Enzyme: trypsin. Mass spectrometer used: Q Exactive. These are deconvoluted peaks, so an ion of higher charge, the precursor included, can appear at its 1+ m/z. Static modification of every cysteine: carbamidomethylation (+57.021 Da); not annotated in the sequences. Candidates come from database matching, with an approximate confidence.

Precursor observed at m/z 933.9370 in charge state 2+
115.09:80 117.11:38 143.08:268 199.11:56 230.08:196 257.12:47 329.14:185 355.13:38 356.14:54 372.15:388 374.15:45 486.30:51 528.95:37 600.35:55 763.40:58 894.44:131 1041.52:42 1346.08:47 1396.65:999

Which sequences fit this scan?
[Carbamyl]-VNDVPEEFMYNPLTR
Probability correct: 90%

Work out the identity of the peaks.
m/z 115.09: a1
m/z 143.08: b1
m/z 230.08: ND internal
m/z 257.12: b2
m/z 329.14: NDV internal
m/z 355.13: b3-NH3
m/z 356.14: PEE internal
m/z 372.15: b3
m/z 486.30: y4
m/z 600.35: y5
m/z 763.40: y6
m/z 894.44: y7
m/z 1041.52: y8
m/z 1396.65: y11